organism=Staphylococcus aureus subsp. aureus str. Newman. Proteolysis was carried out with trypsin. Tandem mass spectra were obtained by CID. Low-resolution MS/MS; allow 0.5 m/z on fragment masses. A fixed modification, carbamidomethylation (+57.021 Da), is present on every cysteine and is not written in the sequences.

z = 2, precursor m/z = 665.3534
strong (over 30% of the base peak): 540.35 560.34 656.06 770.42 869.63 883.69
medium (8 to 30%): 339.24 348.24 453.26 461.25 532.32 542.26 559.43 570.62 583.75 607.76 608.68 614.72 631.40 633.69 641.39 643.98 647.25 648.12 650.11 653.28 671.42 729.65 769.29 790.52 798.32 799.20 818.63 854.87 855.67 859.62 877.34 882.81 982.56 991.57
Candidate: FAELVVMSNPSK(+8)
Probability: 99%
Other candidates: nothing close
PTMs: a heavy SILAC label on K12; Chemical formula: C53[13C]6H96N12[15N]2O18S; Theoretical neutral mass: 1328.6890 Da; Protein match: Uncharacterized protein (NWMN_1196, A0A0H3KG60); Protein's organism: Staphylococcus aureus; Measured neutral mass: 1328.692 Da; Stretches of unproven order: F1-E3, P10-K12
Marked peaks:
mz,ion
339.24,y3
453.26,y4
540.35,y5
671.42,y6
770.42,y7
869.63,y8
982.56,y9
348.24,b3
461.25,b4
560.34,b5
790.52,b7
877.34,b8
991.57,b9
542.26,b5-H2O
641.39,b6-H2O
532.32,a5
631.40,a6
656.06,precursor-H2O^2